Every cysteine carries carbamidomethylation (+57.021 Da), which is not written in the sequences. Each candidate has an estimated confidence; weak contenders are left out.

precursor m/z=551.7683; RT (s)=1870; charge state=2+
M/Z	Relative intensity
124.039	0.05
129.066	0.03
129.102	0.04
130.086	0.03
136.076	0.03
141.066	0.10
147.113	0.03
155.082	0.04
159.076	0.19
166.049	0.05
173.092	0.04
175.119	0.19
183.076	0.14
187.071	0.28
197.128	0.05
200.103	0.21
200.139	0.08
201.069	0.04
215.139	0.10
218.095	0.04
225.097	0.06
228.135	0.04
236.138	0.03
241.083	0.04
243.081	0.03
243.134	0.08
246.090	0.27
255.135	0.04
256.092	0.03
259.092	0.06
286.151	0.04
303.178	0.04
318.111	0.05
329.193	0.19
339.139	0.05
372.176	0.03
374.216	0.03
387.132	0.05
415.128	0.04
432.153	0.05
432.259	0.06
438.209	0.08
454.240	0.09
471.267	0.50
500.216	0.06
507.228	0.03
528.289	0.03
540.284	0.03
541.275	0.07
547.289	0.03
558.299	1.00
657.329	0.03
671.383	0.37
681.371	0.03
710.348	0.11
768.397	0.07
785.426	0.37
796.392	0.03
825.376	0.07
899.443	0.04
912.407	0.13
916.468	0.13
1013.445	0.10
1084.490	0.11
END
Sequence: GEMNISPAQR (almost certain, 99%)
Modifications: none | Chemical formula: C44H75N15O16S | Precursor error: -1.5 ppm | Matched intensity: 64% | Protein match: Valine--tRNA ligase (valS, Q1LK19) | Location: 819-828 | Protein's organism: Cupriavidus metallidurans | Neutral mass: 1101.522 Da | Residues whose order the peaks leave open: G1-E2
Peak labels: 159.076 -> a2; 175.119 -> y1; 187.071 -> b2; 200.103 -> internal AQ; 200.139 -> internal NI-CO; 218.095 -> internal MN-CO; 228.135 -> internal NI; 246.090 -> internal MN; 286.151 -> y2-NH3; 303.178 -> y2; 318.111 -> b3; 374.216 -> y3; 415.128 -> b4-NH3; 432.153 -> b4; 454.240 -> y4-NH3; 471.267 -> y4; 540.284 -> y5-H2O; 541.275 -> y5-NH3; 558.299 -> y5; 671.383 -> y6; 768.397 -> y7-NH3; 785.426 -> y7; 899.443 -> y8-NH3; 916.468 -> y8

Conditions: Source organism: Cupriavidus metallidurans CH34. Experimental condition: medium: Tris-buffered mineral salt medium with sodium gluconate. For digestion, trypsin was used. Instrument: Orbitrap Exploris 480 (fragmentation by HCD).